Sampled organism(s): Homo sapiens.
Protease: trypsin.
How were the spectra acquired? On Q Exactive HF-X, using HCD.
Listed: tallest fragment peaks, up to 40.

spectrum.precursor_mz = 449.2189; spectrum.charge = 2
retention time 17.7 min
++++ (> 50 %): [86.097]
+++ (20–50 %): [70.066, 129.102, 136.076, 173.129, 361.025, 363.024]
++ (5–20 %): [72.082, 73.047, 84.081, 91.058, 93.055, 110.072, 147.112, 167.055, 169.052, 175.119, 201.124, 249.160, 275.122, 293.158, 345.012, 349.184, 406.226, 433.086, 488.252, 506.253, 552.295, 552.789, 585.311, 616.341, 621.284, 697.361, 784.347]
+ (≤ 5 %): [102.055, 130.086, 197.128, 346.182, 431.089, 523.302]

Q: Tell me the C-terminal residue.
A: Lysine (K)

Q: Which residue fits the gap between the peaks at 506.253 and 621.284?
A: With a residue mass of 115.027, aspartate (D) matches the gap of 115.031.

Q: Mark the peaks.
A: 147.112 is y1; 506.253 is y5; 621.284 is y6; 784.347 is y7; 129.102 is y1-H2O; 130.086 is y1-NH3; 488.252 is y5-H2O; 249.160 is a2; 84.081 is imm(K-NH3); 86.097 is imm(L/I); 136.076 is imm(Y)

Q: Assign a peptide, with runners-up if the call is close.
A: IYDSNTGK
Estimated confidence: confident
Could also be: -

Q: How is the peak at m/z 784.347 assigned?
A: m/z 784.347 is labelled y7, which refers to the last 7 residues (YDSNTGK), charge 1+.

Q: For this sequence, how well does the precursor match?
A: Compared with the calculated m/z (449.2193), the error amounts to -0.8 ppm.